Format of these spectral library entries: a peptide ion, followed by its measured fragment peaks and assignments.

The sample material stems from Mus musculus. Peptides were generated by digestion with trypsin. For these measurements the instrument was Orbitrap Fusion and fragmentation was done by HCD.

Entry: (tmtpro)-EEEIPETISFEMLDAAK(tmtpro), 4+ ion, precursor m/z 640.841
102.05 : 50 = E immonium, 104.05 : 96 = M immonium, 120.08 : 72 = F immonium,
159.08 : 48 = int. DA-CO, 173.50 : 145, 183.11 : 28,
187.07 : 37 = int. DA, 199.11 : 62 = int. PE-CO, 207.11 : 59 = int. SF-CO,
217.14 : 41, 227.10 : 147 = int. PE, 229.12 : 56 = int. LD,
230.17 : 49, 233.18 : 27, 235.11 : 54 = int. SF,
277.12 : 42 = int. FE, 284.16 : 27, 305.22 : 50 = intact tag,
310.14 : 231 = int. PET-H2O, 328.15 : 187 = int. PET, 360.16 : 49 = int. MLD,
364.15 : 63 = int. SFE, 373.23 : 46, 382.24 : 53,
388.29 : 35, 399.78 : 86, 408.78 : 30,
418.30 : 28, 423.23 : 49, 434.26 : 99 = b1,
435.29 : 84, 441.24 : 39 = int. IPET, 450.32 : 56,
451.32 : 550 = y1, 508.34 : 36, 510.26 : 64,
517.37 : 39, 521.36 : 33, 522.36 : 452 = y2,
528.27 : 44 = int. PETIS, 563.30 : 186 = b2, 593.40 : 176 = y3,
616.44 : 63, 657.33 : 41, 664.35 : 157 = a3,
666.41 : 35, 691.34 : 84, 692.34 : 1000 = b3,
708.42 : 271 = y4, 763.47 : 131, 777.43 : 140 = a4,
786.37 : 85, 804.38 : 91, 805.43 : 762 = b4,
821.51 : 59 = y5, 887.59 : 27, 917.41 : 35,
935.42 : 51, 952.55 : 35 = y6, 1031.53 : 34 = b6,
1057.70 : 33, 1114.56 : 65 = b7-H2O, 1132.58 : 31 = b7,
1315.70 : 35 = y9
Confidence in the match: 0.99

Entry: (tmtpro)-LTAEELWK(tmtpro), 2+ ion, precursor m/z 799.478
101.07 : 60, 102.06 : 52 = E immonium, 110.07 : 49,
136.08 : 106, 145.46 : 45, 146.35 : 46,
149.91 : 46, 173.49 : 120, 173.50 : 1000,
175.12 : 118, 218.65 : 54, 230.08 : 149,
230.17 : 222, 232.18 : 61, 233.18 : 95,
269.02 : 51, 285.68 : 53, 301.12 : 166,
303.34 : 55, 305.22 : 265 = intact tag, 388.29 : 143,
390.31 : 245 = a1, 418.30 : 464 = b1, 450.32 : 106,
451.32 : 908 = y1, 476.62 : 98, 476.67 : 127,
476.71 : 110, 483.32 : 124, 564.41 : 84,
590.39 : 120 = b3, 610.82 : 65, 621.43 : 191,
637.40 : 392 = y2, 651.41 : 74, 652.33 : 77,
692.20 : 65, 719.43 : 212 = b4, 749.49 : 79,
750.49 : 212 = y3, 790.48 : 134 = prec-H2O^2, 794.75 : 74,
820.48 : 112 = a5, 848.48 : 670 = b5, 879.53 : 154 = y4,
933.56 : 114 = a6, 961.56 : 558 = b6, 986.88 : 67,
1008.57 : 91 = y5, 1017.63 : 70, 1103.64 : 70,
1146.62 : 67, 1147.64 : 127 = b7, 1180.66 : 214 = y7,
1368.79 : 77, 1435.82 : 221, 1436.81 : 437,
1439.82 : 175, 1440.82 : 232, 1442.83 : 353
Confidence in the match: 0.99

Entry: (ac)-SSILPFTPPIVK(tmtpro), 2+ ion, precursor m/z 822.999
120.08 : 121 = F immonium, 136.08 : 122, 171.11 : 34,
173.13 : 38, 173.49 : 37, 173.50 : 582,
183.15 : 67 = int. LP-CO, 197.13 : 33, 199.07 : 58 = b2-H2O,
211.14 : 104 = int. LP, 217.08 : 43 = b2, 217.13 : 108 = int. PF-CO,
230.17 : 35, 243.13 : 37, 244.09 : 35,
245.13 : 112 = int. PF, 249.12 : 34 = int. FT, 266.15 : 63,
284.16 : 107, 302.15 : 40, 302.17 : 163 = a3,
305.22 : 71 = intact tag, 308.20 : 43 = int. PPI, 312.16 : 411 = b3-H2O,
328.17 : 36 = int. PFT-H2O, 330.17 : 427 = b3, 346.18 : 145 = int. PFT,
380.77 : 131, 407.27 : 44 = int. PPIV, 418.30 : 40,
429.29 : 604, 443.25 : 62 = b4, 450.32 : 35,
451.32 : 371 = y1, 476.92 : 39, 477.02 : 42,
477.05 : 42, 507.27 : 35, 550.39 : 286 = y2,
560.20 : 39, 564.40 : 33, 567.31 : 35,
597.33 : 48, 602.98 : 35, 645.43 : 54,
663.48 : 97 = y3, 677.42 : 36, 696.35 : 106,
709.42 : 48, 752.43 : 33, 758.51 : 47,
760.53 : 250 = y4, 804.41 : 36, 809.44 : 158,
838.47 : 99, 856.58 : 59, 857.58 : 1000 = y5,
922.53 : 53, 923.52 : 38, 937.53 : 50,
958.63 : 94 = y6, 1051.56 : 38, 1100.60 : 33,
1202.75 : 112 = y8
Confidence in the match: 0.99

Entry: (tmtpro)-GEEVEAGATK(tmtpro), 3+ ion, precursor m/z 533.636
101.07 : 41, 102.06 : 227 = E immonium, 155.08 : 50 = int. AT-H2O,
173.09 : 47 = int. AT, 173.49 : 53, 173.50 : 319,
183.08 : 55, 212.10 : 35, 229.12 : 43 = int. EV,
230.17 : 56, 262.15 : 37, 267.68 : 55 = y2-H2O^2,
276.69 : 87 = y2^2, 281.68 : 68, 294.67 : 46,
303.20 : 61 = y3-H2O^2, 305.22 : 86 = intact tag, 309.70 : 71,
310.19 : 58, 310.67 : 49, 326.67 : 198,
328.19 : 35, 331.71 : 91 = y4-H2O^2, 360.20 : 94,
362.19 : 149, 362.24 : 47 = b1, 376.25 : 36,
388.29 : 76, 411.72 : 65, 424.72 : 99,
451.32 : 508 = y1, 477.63 : 39, 477.67 : 38,
491.28 : 191 = b2, 507.34 : 33, 508.34 : 293,
523.29 : 46, 552.37 : 438 = y2, 562.36 : 35,
592.33 : 78 = a3, 602.31 : 33 = b3-H2O, 605.40 : 47 = y3-H2O,
619.38 : 64, 620.32 : 1000 = b3, 623.41 : 109 = y3,
636.40 : 74, 652.33 : 223, 659.37 : 63,
662.42 : 108 = y4-H2O, 680.43 : 261 = y4, 691.40 : 83 = a4,
701.38 : 59 = b4-H2O, 707.44 : 73, 719.39 : 659 = b4,
723.37 : 249, 733.46 : 38 = y5-H2O, 751.46 : 65 = y5,
778.47 : 45, 822.44 : 67, 830.43 : 43 = b5-H2O,
848.43 : 296 = b5, 893.48 : 44, 919.47 : 58 = b6,
976.50 : 46 = b7
Confidence in the match: 0.99

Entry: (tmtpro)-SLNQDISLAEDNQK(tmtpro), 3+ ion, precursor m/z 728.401
101.07 : 64 = Q immonium, 102.06 : 93 = E immonium, 110.07 : 119,
120.08 : 124, 136.08 : 130, 159.09 : 464,
173.09 : 64, 173.13 : 77, 173.50 : 837,
201.12 : 129, 230.17 : 174, 244.09 : 86,
305.22 : 247 = intact tag, 310.19 : 86, 323.23 : 67,
362.25 : 73, 374.22 : 85, 388.29 : 193,
392.25 : 207 = b1, 414.71 : 72, 418.30 : 68,
423.22 : 167, 425.81 : 173, 431.73 : 204,
450.32 : 69, 451.32 : 1000 = y1, 461.31 : 67,
489.34 : 106, 505.33 : 232 = b2, 514.28 : 92,
531.79 : 71, 542.86 : 168, 546.36 : 74,
551.31 : 101, 562.36 : 142 = y2-NH3, 563.30 : 165,
579.38 : 245 = y2, 619.38 : 242 = b3, 647.45 : 89,
660.40 : 449, 676.40 : 64 = y3-NH3, 679.37 : 116,
680.43 : 108, 693.42 : 160 = y3, 710.37 : 88 = y10-NH3^2,
747.44 : 164 = b4, 773.49 : 335, 794.39 : 78,
808.45 : 134 = y4, 812.99 : 122, 839.41 : 388,
862.46 : 742 = b5, 872.56 : 168, 896.44 : 72,
920.48 : 65, 937.49 : 138 = y5, 938.51 : 70,
975.55 : 222 = b6, 1008.53 : 147 = y6, 1025.49 : 107,
1044.57 : 245 = b7-H2O, 1059.51 : 144, 1062.57 : 113 = b7,
1203.59 : 65
Confidence in the match: 0.99

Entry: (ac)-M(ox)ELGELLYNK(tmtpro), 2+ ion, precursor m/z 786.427
101.07 : 85, 102.06 : 104 = E immonium, 104.05 : 444 = M immonium,
110.07 : 68, 120.08 : 239, 136.08 : 158 = Y immonium,
173.50 : 750, 175.12 : 83, 183.11 : 90,
187.07 : 96, 190.05 : 463 = b1, 201.12 : 130,
215.14 : 141, 230.17 : 159, 240.14 : 98,
243.13 : 89, 254.15 : 114, 255.10 : 67 = b2-CH4SO,
284.13 : 97, 300.16 : 133 = int. ELG, 305.22 : 356 = intact tag,
318.21 : 122, 319.10 : 292 = b2, 320.13 : 68,
330.71 : 77, 388.29 : 280, 389.25 : 166,
390.31 : 141, 418.30 : 1000, 420.24 : 85,
430.77 : 375, 432.18 : 188 = b3, 437.26 : 69,
439.27 : 78, 439.77 : 360, 443.23 : 68,
451.32 : 730 = y1, 477.53 : 82, 477.58 : 80,
477.62 : 82, 489.21 : 288 = b4, 489.34 : 129,
496.79 : 84, 508.35 : 92, 536.23 : 72,
538.36 : 150, 564.41 : 86, 565.37 : 244 = y2,
618.25 : 92 = b5, 635.41 : 365, 678.42 : 635,
722.44 : 127, 728.43 : 406 = y3, 777.49 : 461,
811.20 : 71, 823.48 : 86, 841.52 : 175 = y4,
860.53 : 345, 874.39 : 74, 878.54 : 325,
954.60 : 88 = y5, 1010.57 : 80, 1260.17 : 72,
1280.68 : 98
Confidence in the match: 0.90